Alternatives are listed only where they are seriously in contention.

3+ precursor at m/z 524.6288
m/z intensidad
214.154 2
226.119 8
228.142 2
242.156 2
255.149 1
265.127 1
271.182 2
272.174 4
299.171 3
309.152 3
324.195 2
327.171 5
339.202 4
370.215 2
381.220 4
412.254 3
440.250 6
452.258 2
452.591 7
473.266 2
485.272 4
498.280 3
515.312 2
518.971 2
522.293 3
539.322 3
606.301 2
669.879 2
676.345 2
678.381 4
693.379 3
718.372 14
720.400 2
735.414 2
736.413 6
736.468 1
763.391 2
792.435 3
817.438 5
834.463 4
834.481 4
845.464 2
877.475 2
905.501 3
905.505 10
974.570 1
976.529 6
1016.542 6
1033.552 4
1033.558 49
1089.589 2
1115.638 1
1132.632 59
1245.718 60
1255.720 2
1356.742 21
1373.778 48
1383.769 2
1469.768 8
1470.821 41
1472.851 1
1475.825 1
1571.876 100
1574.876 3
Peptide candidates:
1. TPQLVGAAVGYSRPR, 0.99
PTMs: none
Molecular formula: C69H114N22O20
Monoisotopic mass: 1570.8580 Da
Matched intensity: 74%
Bonds covered: 11 of 14
Measured neutral mass: 1570.865 Da
Order taken from the database: V9-G10, S12-R13, P14-R15
Assigned peaks: 272.174 is y2, 515.312 is y4, 678.381 is y5, 834.463 is y7, 905.501 is y8, 976.529 is y9, 1033.552 is y10, 1132.632 is y11, 1245.718 is y12, 1373.778 is y13, 1470.821 is y14, 327.171 is b3, 440.250 is b4, 539.322 is b5, 255.149 is y2-NH3, 498.280 is y4-NH3, 718.372 is y6-NH3, 817.438 is y7-NH3, 1016.542 is y10-NH3, 1356.742 is y13-NH3, 309.152 is b3-H2O, 522.293 is b5-NH3, 720.400 is b8-H2O, 877.475 is b10-NH3, 299.171 is a3, 1571.876 is parent, 226.119 is PQ internal

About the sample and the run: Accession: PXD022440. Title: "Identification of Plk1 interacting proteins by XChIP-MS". The specimen is from Xenopus laevis. Formaldehyde cross-linked nuclei, sonication, immunoprecipitation with anti-Plk1 or pre-immune serum on protein A Sepharose, short SDS-PAGE, in-gel trypsin digestion; nanoRSLC C18 75 cm, 180 min gradient, TripleTOF 4600, DDA top 20 CID. Experimental condition: material: chromatin immunoprecipitate from sperm nuclei replicated in egg extract; extract: formaldehyde cross-linked chromatin immunoprecipitation, in-gel tryptic digest. The protein sample was treated with trypsin for digestion. MS used: TripleTOF 4600.